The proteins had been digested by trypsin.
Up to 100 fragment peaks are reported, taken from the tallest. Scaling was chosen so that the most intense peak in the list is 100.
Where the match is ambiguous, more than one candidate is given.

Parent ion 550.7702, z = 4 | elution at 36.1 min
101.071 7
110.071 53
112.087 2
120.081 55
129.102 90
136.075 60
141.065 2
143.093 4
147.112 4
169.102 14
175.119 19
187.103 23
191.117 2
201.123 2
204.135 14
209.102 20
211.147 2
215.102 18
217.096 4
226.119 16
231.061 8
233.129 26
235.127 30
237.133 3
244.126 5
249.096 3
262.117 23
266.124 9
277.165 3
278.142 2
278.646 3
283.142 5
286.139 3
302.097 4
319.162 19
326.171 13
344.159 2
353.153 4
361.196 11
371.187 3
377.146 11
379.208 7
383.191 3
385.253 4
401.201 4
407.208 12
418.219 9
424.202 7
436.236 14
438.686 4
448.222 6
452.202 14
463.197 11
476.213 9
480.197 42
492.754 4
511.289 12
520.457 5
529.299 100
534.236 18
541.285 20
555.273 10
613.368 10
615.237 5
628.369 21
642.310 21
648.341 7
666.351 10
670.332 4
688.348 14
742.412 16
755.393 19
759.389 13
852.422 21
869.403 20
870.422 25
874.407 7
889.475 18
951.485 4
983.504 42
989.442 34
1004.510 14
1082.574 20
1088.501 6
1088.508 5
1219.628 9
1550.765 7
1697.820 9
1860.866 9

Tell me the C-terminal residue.
R = arginine.

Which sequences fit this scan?
DKPYFDSQHVIDISHGWR [secure]

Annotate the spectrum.
imm(Q) (101.071), imm(H) (110.071), imm(R-NH3) (112.087), imm(F) (120.081), imm(Y) (136.075), y1 (175.119), b2-H2O (226.119), b2 (244.126), y4 2+ (278.142), SQH internal (353.153), y2 (361.196), y3 (418.219), y4 (555.273), y5 (642.310), y6 (755.393), y7 (870.422), y8 (983.504), y9 (1082.574), y10 (1219.628)

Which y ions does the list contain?
y1, y2, y3, y4, y5, y6, y7, y8, y9 and y10.

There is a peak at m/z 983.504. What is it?
You are looking at y8 at m/z 983.504, which corresponds to the last 8 residues (IDISHGWR), charge 1+.

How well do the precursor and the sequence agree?
Calculation gives m/z 550.7697, hence an error of +0.9 ppm.

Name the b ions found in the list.
b2.